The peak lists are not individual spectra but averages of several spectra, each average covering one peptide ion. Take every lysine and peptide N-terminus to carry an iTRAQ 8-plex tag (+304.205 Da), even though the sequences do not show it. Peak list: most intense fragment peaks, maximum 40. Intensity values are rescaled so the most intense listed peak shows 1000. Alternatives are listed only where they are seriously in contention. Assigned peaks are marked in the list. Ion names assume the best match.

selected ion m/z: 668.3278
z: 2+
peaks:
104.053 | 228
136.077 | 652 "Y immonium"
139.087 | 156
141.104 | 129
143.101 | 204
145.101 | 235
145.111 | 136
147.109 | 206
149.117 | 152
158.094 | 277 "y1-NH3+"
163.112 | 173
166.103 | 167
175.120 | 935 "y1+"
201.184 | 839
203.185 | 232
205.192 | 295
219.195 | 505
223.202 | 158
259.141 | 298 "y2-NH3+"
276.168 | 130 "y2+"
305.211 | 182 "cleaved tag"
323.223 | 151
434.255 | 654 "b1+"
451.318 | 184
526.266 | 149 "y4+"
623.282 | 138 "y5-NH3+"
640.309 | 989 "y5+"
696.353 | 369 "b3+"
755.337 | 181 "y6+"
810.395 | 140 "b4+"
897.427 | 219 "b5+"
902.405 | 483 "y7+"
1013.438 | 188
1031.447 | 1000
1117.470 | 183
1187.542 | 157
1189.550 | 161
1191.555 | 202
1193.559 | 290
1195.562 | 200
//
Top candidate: EFDNSYTR
Estimated confidence: 0.99
Modifications: only the fixed ones
Theoretical neutral mass: 1334.6409 Da
Explained intensity: 47%
Bond coverage: 7 of 7
Protein match: FKBP-type peptidyl-prolyl cis-trans isomerase FkpA (fkpA, P45523)
Residues: 180-187
Order not fixed by the main ion series: none

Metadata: The sample was prepared from Escherichia coli. Fragmentation was carried out by HCD.